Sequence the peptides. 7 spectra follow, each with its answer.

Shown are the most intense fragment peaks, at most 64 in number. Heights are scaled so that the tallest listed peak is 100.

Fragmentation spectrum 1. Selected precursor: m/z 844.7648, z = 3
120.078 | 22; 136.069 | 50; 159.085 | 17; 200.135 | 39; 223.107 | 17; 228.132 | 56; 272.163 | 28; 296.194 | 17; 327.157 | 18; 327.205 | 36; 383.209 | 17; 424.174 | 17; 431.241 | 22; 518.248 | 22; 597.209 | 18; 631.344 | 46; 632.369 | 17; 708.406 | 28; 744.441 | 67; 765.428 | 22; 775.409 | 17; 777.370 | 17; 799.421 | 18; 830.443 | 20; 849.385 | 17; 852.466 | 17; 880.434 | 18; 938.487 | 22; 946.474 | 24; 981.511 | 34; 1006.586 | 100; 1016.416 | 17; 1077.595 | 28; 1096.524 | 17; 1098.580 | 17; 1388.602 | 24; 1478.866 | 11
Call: NLVEADYSYWTLAYVISLQGAR (strong)
Fragment annotation:
120.078 | 22 "none"; 136.069 | 50 "none"; 159.085 | 17 "none"; 200.135 | 39 "none"; 223.107 | 17 "none"; 228.132 | 56 "b2"; 272.163 | 28 "none"; 296.194 | 17 "none"; 327.157 | 18 "none"; 327.205 | 36 "b3"; 383.209 | 17 "none"; 424.174 | 17 "none"; 431.241 | 22 "y4"; 518.248 | 22 "none"; 597.209 | 18 "none"; 631.344 | 46 "y6"; 632.369 | 17 "none"; 708.406 | 28 "none"; 744.441 | 67 "y7"; 765.428 | 22 "none"; 775.409 | 17 "none"; 777.370 | 17 "none"; 799.421 | 18 "none"; 830.443 | 20 "none"; 849.385 | 17 "none"; 852.466 | 17 "none"; 880.434 | 18 "none"; 938.487 | 22 "none"; 946.474 | 24 "none"; 981.511 | 34 "none"; 1006.586 | 100 "y9"; 1016.416 | 17 "none"; 1077.595 | 28 "y10"; 1096.524 | 17 "none"; 1098.580 | 17 "none"; 1388.602 | 24 "none"; 1478.866 | 11 "none"

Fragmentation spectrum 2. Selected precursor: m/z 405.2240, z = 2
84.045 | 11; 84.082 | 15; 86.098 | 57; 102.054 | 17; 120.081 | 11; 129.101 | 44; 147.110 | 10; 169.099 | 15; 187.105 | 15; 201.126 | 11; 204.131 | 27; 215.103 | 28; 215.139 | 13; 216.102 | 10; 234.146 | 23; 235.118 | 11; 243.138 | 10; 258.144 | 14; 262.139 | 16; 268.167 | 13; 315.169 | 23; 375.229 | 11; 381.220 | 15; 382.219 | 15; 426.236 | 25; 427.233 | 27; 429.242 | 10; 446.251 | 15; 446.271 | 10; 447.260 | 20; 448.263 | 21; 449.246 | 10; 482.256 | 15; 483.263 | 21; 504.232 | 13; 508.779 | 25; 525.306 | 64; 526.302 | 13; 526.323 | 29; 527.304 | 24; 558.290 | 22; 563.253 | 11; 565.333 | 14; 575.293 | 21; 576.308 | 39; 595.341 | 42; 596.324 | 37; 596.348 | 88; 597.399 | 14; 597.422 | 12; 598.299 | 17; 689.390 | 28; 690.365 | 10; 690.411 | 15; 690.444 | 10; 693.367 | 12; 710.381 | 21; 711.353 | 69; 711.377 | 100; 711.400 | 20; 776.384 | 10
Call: VTEVFSK (strong)
Fragment annotation:
84.045 | 11 "imm E-H2O"; 84.082 | 15 "imm K-NH3"; 86.098 | 57 "none"; 102.054 | 17 "none"; 120.081 | 11 "imm F"; 129.101 | 44 "none"; 147.110 | 10 "y1"; 169.099 | 15 "none"; 187.105 | 15 "none"; 201.126 | 11 "b2"; 204.131 | 27 "none"; 215.103 | 28 "none"; 215.139 | 13 "none"; 216.102 | 10 "none"; 234.146 | 23 "y2"; 235.118 | 11 "none"; 243.138 | 10 "none"; 258.144 | 14 "none"; 262.139 | 16 "none"; 268.167 | 13 "none"; 315.169 | 23 "none"; 375.229 | 11 "none"; 381.220 | 15 "y3"; 382.219 | 15 "none"; 426.236 | 25 "none"; 427.233 | 27 "none"; 429.242 | 10 "b4"; 446.251 | 15 "none"; 446.271 | 10 "none"; 447.260 | 20 "none"; 448.263 | 21 "none"; 449.246 | 10 "none"; 482.256 | 15 "none"; 483.263 | 21 "none"; 504.232 | 13 "none"; 508.779 | 25 "none"; 525.306 | 64 "none"; 526.302 | 13 "none"; 526.323 | 29 "none"; 527.304 | 24 "none"; 558.290 | 22 "b5-H2O"; 563.253 | 11 "none"; 565.333 | 14 "none"; 575.293 | 21 "none"; 576.308 | 39 "b5"; 595.341 | 42 "none"; 596.324 | 37 "none"; 596.348 | 88 "none"; 597.399 | 14 "none"; 597.422 | 12 "none"; 598.299 | 17 "none"; 689.390 | 28 "none"; 690.365 | 10 "none"; 690.411 | 15 "none"; 690.444 | 10 "none"; 693.367 | 12 "y6-NH3"; 710.381 | 21 "y6"; 711.353 | 69 "none"; 711.377 | 100 "none"; 711.400 | 20 "none"; 776.384 | 10 "none"

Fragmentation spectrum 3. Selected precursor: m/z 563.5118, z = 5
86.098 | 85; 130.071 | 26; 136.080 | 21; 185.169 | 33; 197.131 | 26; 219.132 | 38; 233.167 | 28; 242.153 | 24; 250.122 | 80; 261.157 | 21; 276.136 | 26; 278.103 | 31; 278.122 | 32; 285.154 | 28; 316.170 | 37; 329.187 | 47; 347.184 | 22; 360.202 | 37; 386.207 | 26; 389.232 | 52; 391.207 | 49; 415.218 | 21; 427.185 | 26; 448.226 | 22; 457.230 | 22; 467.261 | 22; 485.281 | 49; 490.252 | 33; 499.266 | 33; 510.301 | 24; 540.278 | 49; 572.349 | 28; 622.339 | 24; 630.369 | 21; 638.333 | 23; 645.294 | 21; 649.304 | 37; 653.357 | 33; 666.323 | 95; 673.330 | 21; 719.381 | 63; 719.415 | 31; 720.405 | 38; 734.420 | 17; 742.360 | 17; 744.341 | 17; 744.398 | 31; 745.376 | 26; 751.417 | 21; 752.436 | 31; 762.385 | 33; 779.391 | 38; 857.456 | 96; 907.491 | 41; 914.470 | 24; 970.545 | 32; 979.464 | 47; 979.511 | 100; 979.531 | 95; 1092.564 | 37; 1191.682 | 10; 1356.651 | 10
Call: KQEWTAIIPNSQLIVIPYPHNVPR (strong)
Fragment annotation:
86.098 | 85 "imm L/I"; 130.071 | 26 "none"; 136.080 | 21 "none"; 185.169 | 33 "none"; 197.131 | 26 "none"; 219.132 | 38 "none"; 233.167 | 28 "none"; 242.153 | 24 "none"; 250.122 | 80 "none"; 261.157 | 21 "none"; 276.136 | 26 "none"; 278.103 | 31 "none"; 278.122 | 32 "none"; 285.154 | 28 "none"; 316.170 | 37 "none"; 329.187 | 47 "none"; 347.184 | 22 "none"; 360.202 | 37 "y6++"; 386.207 | 26 "b3"; 389.232 | 52 "none"; 391.207 | 49 "none"; 415.218 | 21 "none"; 427.185 | 26 "none"; 448.226 | 22 "none"; 457.230 | 22 "none"; 467.261 | 22 "none"; 485.281 | 49 "y4"; 490.252 | 33 "y8++"; 499.266 | 33 "none"; 510.301 | 24 "none"; 540.278 | 49 "int PNSQL"; 572.349 | 28 "none"; 622.339 | 24 "y5"; 630.369 | 21 "none"; 638.333 | 23 "none"; 645.294 | 21 "none"; 649.304 | 37 "none"; 653.357 | 33 "none"; 666.323 | 95 "none"; 673.330 | 21 "b5"; 719.381 | 63 "y6"; 719.415 | 31 "none"; 720.405 | 38 "none"; 734.420 | 17 "none"; 742.360 | 17 "none"; 744.341 | 17 "none"; 744.398 | 31 "none"; 745.376 | 26 "none"; 751.417 | 21 "none"; 752.436 | 31 "none"; 762.385 | 33 "none"; 779.391 | 38 "none"; 857.456 | 96 "b7"; 907.491 | 41 "none"; 914.470 | 24 "none"; 970.545 | 32 "b8"; 979.464 | 47 "none"; 979.511 | 100 "y8"; 979.531 | 95 "none"; 1092.564 | 37 "none"; 1191.682 | 10 "y10"; 1356.651 | 10 "none"

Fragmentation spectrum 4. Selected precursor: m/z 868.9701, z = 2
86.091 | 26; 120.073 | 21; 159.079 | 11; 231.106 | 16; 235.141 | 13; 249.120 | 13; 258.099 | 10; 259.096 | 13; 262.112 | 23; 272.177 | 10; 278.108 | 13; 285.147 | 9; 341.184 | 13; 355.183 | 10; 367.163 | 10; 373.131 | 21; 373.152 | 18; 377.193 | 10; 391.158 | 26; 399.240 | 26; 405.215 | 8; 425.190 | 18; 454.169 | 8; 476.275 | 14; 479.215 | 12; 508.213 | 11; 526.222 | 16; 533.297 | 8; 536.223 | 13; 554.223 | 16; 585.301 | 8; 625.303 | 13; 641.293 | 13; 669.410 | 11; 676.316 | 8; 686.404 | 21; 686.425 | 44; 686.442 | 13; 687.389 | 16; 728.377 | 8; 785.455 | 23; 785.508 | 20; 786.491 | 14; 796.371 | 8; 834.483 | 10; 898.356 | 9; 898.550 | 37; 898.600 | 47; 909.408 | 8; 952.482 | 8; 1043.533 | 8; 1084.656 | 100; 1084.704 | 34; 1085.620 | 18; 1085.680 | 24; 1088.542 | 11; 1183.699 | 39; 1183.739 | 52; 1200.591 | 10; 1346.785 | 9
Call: GTEQVPSPRFPVGLPR (strong)
Fragment annotation:
86.091 | 26 "none"; 120.073 | 21 "none"; 159.079 | 11 "b2"; 231.106 | 16 "none"; 235.141 | 13 "none"; 249.120 | 13 "none"; 258.099 | 10 "none"; 259.096 | 13 "none"; 262.112 | 23 "none"; 272.177 | 10 "y2"; 278.108 | 13 "none"; 285.147 | 9 "none"; 341.184 | 13 "none"; 355.183 | 10 "none"; 367.163 | 10 "none"; 373.131 | 21 "none"; 373.152 | 18 "none"; 377.193 | 10 "none"; 391.158 | 26 "none"; 399.240 | 26 "none"; 405.215 | 8 "none"; 425.190 | 18 "none"; 454.169 | 8 "none"; 476.275 | 14 "none"; 479.215 | 12 "none"; 508.213 | 11 "none"; 526.222 | 16 "none"; 533.297 | 8 "none"; 536.223 | 13 "none"; 554.223 | 16 "none"; 585.301 | 8 "none"; 625.303 | 13 "none"; 641.293 | 13 "none"; 669.410 | 11 "none"; 676.316 | 8 "none"; 686.404 | 21 "none"; 686.425 | 44 "none"; 686.442 | 13 "none"; 687.389 | 16 "none"; 728.377 | 8 "none"; 785.455 | 23 "y7"; 785.508 | 20 "none"; 786.491 | 14 "none"; 796.371 | 8 "b8"; 834.483 | 10 "none"; 898.356 | 9 "none"; 898.550 | 37 "none"; 898.600 | 47 "none"; 909.408 | 8 "none"; 952.482 | 8 "b9"; 1043.533 | 8 "none"; 1084.656 | 100 "none"; 1084.704 | 34 "none"; 1085.620 | 18 "none"; 1085.680 | 24 "none"; 1088.542 | 11 "none"; 1183.699 | 39 "none"; 1183.739 | 52 "none"; 1200.591 | 10 "none"; 1346.785 | 9 "none"

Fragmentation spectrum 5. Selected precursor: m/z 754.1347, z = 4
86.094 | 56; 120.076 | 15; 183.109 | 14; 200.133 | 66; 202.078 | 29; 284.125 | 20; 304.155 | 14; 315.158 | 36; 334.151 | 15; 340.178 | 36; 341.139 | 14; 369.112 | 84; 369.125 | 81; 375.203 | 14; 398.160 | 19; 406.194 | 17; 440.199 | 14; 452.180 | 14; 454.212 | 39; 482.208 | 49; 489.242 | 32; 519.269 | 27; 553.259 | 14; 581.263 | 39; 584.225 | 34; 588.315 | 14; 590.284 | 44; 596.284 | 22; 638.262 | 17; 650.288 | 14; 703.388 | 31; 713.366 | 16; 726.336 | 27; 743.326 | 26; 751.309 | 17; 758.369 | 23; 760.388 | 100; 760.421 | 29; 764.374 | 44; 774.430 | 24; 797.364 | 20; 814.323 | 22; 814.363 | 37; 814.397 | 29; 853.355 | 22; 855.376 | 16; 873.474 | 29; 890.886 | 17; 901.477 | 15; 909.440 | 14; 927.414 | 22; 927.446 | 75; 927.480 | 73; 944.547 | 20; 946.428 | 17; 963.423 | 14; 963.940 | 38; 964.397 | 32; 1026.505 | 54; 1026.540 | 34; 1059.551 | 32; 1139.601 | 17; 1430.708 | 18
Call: SNLVGMGVIPLEYLPGENADALGLTGQER (strong)
Fragment annotation:
86.094 | 56 "imm L/I"; 120.076 | 15 "none"; 183.109 | 14 "none"; 200.133 | 66 "none"; 202.078 | 29 "none"; 284.125 | 20 "int PGE"; 304.155 | 14 "none"; 315.158 | 36 "none"; 334.151 | 15 "none"; 340.178 | 36 "none"; 341.139 | 14 "none"; 369.112 | 84 "none"; 369.125 | 81 "none"; 375.203 | 14 "none"; 398.160 | 19 "none"; 406.194 | 17 "none"; 440.199 | 14 "none"; 452.180 | 14 "none"; 454.212 | 39 "none"; 482.208 | 49 "none"; 489.242 | 32 "y4"; 519.269 | 27 "none"; 553.259 | 14 "none"; 581.263 | 39 "none"; 584.225 | 34 "none"; 588.315 | 14 "none"; 590.284 | 44 "y5"; 596.284 | 22 "none"; 638.262 | 17 "none"; 650.288 | 14 "none"; 703.388 | 31 "none"; 713.366 | 16 "none"; 726.336 | 27 "none"; 743.326 | 26 "none"; 751.309 | 17 "none"; 758.369 | 23 "none"; 760.388 | 100 "y7"; 760.421 | 29 "none"; 764.374 | 44 "y15++"; 774.430 | 24 "none"; 797.364 | 20 "none"; 814.323 | 22 "none"; 814.363 | 37 "none"; 814.397 | 29 "none"; 853.355 | 22 "none"; 855.376 | 16 "none"; 873.474 | 29 "y8"; 890.886 | 17 "none"; 901.477 | 15 "none"; 909.440 | 14 "none"; 927.414 | 22 "none"; 927.446 | 75 "none"; 927.480 | 73 "y9-NH3"; 944.547 | 20 "none"; 946.428 | 17 "none"; 963.423 | 14 "none"; 963.940 | 38 "none"; 964.397 | 32 "none"; 1026.505 | 54 "none"; 1026.540 | 34 "none"; 1059.551 | 32 "y10"; 1139.601 | 17 "none"; 1430.708 | 18 "y14"

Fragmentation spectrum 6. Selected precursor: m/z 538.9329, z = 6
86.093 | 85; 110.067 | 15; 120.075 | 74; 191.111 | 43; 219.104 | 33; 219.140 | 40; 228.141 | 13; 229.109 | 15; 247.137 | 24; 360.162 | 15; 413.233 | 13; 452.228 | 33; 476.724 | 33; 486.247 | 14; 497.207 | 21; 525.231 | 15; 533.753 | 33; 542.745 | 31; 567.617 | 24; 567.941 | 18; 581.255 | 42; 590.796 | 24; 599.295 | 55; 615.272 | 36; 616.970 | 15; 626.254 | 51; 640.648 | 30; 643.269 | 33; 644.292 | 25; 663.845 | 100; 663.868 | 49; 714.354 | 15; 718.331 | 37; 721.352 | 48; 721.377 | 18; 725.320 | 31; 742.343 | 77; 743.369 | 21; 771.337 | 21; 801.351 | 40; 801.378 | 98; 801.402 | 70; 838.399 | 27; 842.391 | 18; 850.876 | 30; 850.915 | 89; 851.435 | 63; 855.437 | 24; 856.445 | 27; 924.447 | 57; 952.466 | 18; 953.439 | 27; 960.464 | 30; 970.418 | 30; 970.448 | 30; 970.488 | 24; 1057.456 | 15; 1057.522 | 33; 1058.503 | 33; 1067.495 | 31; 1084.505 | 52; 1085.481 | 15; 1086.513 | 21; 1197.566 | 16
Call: QNRDEVLDNLLAFVC[+57.0215]DIRPEIHENYR (very strong)
Fragment annotation:
86.093 | 85 "imm L/I"; 110.067 | 15 "none"; 120.075 | 74 "none"; 191.111 | 43 "none"; 219.104 | 33 "none"; 219.140 | 40 "none"; 228.141 | 13 "none"; 229.109 | 15 "none"; 247.137 | 24 "none"; 360.162 | 15 "none"; 413.233 | 13 "none"; 452.228 | 33 "y3"; 476.724 | 33 "b8-H2O++"; 486.247 | 14 "none"; 497.207 | 21 "b4-NH3"; 525.231 | 15 "none"; 533.753 | 33 "b9-H2O++"; 542.745 | 31 "b9++"; 567.617 | 24 "y13+++"; 567.941 | 18 "none"; 581.255 | 42 "none"; 590.796 | 24 "none"; 599.295 | 55 "b10++"; 615.272 | 36 "none"; 616.970 | 15 "none"; 626.254 | 51 "b5-NH3"; 640.648 | 30 "none"; 643.269 | 33 "b5"; 644.292 | 25 "none"; 663.845 | 100 "y10++"; 663.868 | 49 "none"; 714.354 | 15 "a6"; 718.331 | 37 "y5"; 721.352 | 48 "y11++"; 721.377 | 18 "none"; 725.320 | 31 "b6-NH3"; 742.343 | 77 "b6"; 743.369 | 21 "none"; 771.337 | 21 "none"; 801.351 | 40 "none"; 801.378 | 98 "y12++"; 801.402 | 70 "none"; 838.399 | 27 "b7-NH3"; 842.391 | 18 "y13-NH3++"; 850.876 | 30 "none"; 850.915 | 89 "y13++"; 851.435 | 63 "none"; 855.437 | 24 "b7"; 856.445 | 27 "none"; 924.447 | 57 "y14++"; 952.466 | 18 "b8-H2O"; 953.439 | 27 "b8-NH3"; 960.464 | 30 "y7"; 970.418 | 30 "none"; 970.448 | 30 "b8"; 970.488 | 24 "none"; 1057.456 | 15 "none"; 1057.522 | 33 "y8"; 1058.503 | 33 "none"; 1067.495 | 31 "b9-NH3"; 1084.505 | 52 "b9"; 1085.481 | 15 "none"; 1086.513 | 21 "none"; 1197.566 | 16 "b10"

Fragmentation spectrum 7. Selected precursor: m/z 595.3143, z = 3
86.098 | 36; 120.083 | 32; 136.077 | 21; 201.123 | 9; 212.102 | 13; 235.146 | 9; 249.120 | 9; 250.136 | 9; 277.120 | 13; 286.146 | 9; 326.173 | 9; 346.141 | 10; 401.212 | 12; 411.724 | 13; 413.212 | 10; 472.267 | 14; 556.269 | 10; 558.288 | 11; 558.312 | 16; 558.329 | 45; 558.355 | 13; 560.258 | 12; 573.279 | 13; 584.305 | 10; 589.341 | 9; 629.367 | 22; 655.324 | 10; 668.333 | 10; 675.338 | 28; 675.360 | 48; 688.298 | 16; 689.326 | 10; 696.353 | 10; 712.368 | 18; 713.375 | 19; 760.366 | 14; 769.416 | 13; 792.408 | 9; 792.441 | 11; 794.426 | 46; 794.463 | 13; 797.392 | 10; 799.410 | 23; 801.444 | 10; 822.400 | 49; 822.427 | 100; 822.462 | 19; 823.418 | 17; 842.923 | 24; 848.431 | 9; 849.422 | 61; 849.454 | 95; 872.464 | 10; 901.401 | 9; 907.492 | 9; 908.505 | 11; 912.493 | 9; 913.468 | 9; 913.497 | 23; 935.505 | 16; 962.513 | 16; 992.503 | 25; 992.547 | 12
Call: RFLGSGGFIGYAPNLSK (strong)
Fragment annotation:
86.098 | 36 "imm L/I"; 120.083 | 32 "imm F"; 136.077 | 21 "imm Y"; 201.123 | 9 "none"; 212.102 | 13 "none"; 235.146 | 9 "none"; 249.120 | 9 "none"; 250.136 | 9 "none"; 277.120 | 13 "none"; 286.146 | 9 "none"; 326.173 | 9 "none"; 346.141 | 10 "none"; 401.212 | 12 "none"; 411.724 | 13 "b8++"; 413.212 | 10 "none"; 472.267 | 14 "none"; 556.269 | 10 "none"; 558.288 | 11 "none"; 558.312 | 16 "none"; 558.329 | 45 "y5"; 558.355 | 13 "none"; 560.258 | 12 "none"; 573.279 | 13 "none"; 584.305 | 10 "none"; 589.341 | 9 "none"; 629.367 | 22 "y6"; 655.324 | 10 "none"; 668.333 | 10 "none"; 675.338 | 28 "y14-H2O++"; 675.360 | 48 "b7"; 688.298 | 16 "none"; 689.326 | 10 "none"; 696.353 | 10 "none"; 712.368 | 18 "none"; 713.375 | 19 "none"; 760.366 | 14 "none"; 769.416 | 13 "none"; 792.408 | 9 "none"; 792.441 | 11 "y7"; 794.426 | 46 "none"; 794.463 | 13 "none"; 797.392 | 10 "none"; 799.410 | 23 "none"; 801.444 | 10 "none"; 822.400 | 49 "none"; 822.427 | 100 "b8"; 822.462 | 19 "none"; 823.418 | 17 "none"; 842.923 | 24 "none"; 848.431 | 9 "none"; 849.422 | 61 "none"; 849.454 | 95 "y8"; 872.464 | 10 "none"; 901.401 | 9 "none"; 907.492 | 9 "none"; 908.505 | 11 "none"; 912.493 | 9 "none"; 913.468 | 9 "none"; 913.497 | 23 "none"; 935.505 | 16 "b9"; 962.513 | 16 "y9"; 992.503 | 25 "none"; 992.547 | 12 "b10"

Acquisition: Sampled organism(s): Homo sapiens. Digested with trypsin. Measurements were performed with TripleTOF 5600 as the instrument.